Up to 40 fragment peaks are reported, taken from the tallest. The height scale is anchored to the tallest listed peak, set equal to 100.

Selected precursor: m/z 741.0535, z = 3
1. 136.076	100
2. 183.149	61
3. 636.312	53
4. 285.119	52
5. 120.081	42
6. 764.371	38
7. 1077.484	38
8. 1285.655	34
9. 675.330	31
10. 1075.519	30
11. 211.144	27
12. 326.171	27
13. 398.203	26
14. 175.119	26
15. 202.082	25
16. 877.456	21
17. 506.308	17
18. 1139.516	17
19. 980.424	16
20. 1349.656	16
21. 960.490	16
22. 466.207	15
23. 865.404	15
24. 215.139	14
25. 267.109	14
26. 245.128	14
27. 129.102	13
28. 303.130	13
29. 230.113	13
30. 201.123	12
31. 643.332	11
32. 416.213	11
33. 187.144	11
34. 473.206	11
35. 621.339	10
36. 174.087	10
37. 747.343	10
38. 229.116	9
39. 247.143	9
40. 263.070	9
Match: NSTIVFPLPIDM(+15.99)LQGIM(+31.99)GAR
Assignment confidence: 0.90
Next best: none found
Mods: oxidation on M12 and dioxidation on M17 | Molecular formula: C97H161N25O30S2 | Monoisotopic mass: 2220.1283 Da | Matched intensity: 75% | Cleavages seen: 10 of 19 | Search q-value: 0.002 | Precursor neutral mass: 2220.139 Da
Peaks accounted for:
Imm-F 120.081
a2 174.087
y1 175.119
internal-PL-CO 183.149
internal-TI-CO 187.144
internal-ID-CO 201.123
b2 202.082
internal-PL 211.144
internal-TI 215.139
internal-ID 229.116
internal-FP 245.128
internal-VF 247.143
internal-DM(+15.99) 263.070
b3-H2O 285.119
b3 303.130
internal-PID 326.171
b4-H2O 398.203
b4 416.213
y4 466.207
internal-PIDM(+15.99) 473.206
y6 636.312
y12-CH4SO^2+ 643.332
y12^2+ 675.330
y7-NH3 747.343
y7 764.371
y8 877.456
y9-CH4SO 960.490
y10-CH4SO 1075.519
y10 1139.516
y12-CH4SO 1285.655
y12 1349.656

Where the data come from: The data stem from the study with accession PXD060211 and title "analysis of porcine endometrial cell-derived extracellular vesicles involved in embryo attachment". The origin of the sample is Sus scrofa domesticus. Sample conditions: strain: primary endometrial cells; material: extracellular vesicles from cell culture medium; medium: DMEM without fetal bovine serum. Cleavage enzyme: trypsin. Run on Q Exactive.